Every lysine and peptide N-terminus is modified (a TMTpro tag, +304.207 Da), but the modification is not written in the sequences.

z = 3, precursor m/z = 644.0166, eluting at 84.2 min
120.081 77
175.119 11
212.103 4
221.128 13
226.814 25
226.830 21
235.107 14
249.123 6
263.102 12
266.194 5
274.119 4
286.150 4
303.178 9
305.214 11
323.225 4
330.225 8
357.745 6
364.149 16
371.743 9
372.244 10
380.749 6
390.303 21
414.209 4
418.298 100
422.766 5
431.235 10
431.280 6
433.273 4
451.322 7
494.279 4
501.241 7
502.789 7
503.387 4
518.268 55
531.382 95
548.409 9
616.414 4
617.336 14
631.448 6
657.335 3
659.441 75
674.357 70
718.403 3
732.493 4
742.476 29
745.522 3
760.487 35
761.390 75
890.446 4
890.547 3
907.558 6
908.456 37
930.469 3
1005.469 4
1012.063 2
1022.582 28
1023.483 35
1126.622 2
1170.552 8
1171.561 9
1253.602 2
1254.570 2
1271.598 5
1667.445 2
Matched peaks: y1 +R 175.119, y3 +GA 303.178, y4 +Q 431.235, y5 +S 518.268, y6 +V 617.336, y7 +G 674.357, y8 +S 761.390, y9 +F 908.456, y10 +D 1023.483, y11 +F 1170.552, y12 +T 1271.598, b1 +I 418.298, b2 +L 531.382, b3 +Q 659.441, b4 +T 760.487, b5 +F 907.558, b6 +D 1022.582, y3-NH3 286.150, y4-NH3 414.209, y5-NH3 501.241, y7-NH3 657.335, y9-H2O 890.446, y10-H2O 1005.469, y12-NH3 1254.570, b4-H2O 742.476, a1 390.303, a2 503.387, a3 631.448, a4 732.493, internal-TF-CO 221.128, internal-FS 235.107, internal-TF 249.123, internal-FD 263.102, internal-TFD 364.149, immonium F 120.081, whole tag 305.214, y11 13C 1171.561
Plausible peptides:
- ILQTFDFSGVSQGAR 99%
Mods: only the fixed ones
Precursor mass error: -0.0 ppm
Explained intensity: 84%
Cleavages seen: 13 of 14
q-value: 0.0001
Observed mass: 1929.028 Da
Stretches of unproven order: G13-A14

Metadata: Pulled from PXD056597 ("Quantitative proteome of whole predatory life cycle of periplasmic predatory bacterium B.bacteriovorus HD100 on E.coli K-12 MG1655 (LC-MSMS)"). Sample from Bdellovibrio bacteriovorus HD100. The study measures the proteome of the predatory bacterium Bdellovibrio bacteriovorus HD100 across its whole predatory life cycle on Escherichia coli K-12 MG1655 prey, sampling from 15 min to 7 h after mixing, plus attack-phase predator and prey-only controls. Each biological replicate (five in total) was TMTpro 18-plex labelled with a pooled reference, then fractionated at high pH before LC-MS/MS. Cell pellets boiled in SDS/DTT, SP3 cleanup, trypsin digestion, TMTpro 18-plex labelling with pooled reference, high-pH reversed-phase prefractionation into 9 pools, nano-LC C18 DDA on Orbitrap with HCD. Recorded for this sample: strain: HD100 and K-12 MG1655; material: cell pellet; genotype: wild type; medium: Ca/HEPES buffer. The protease used was trypsin. Tandem mass spectra were obtained on Orbitrap Fusion Lumos.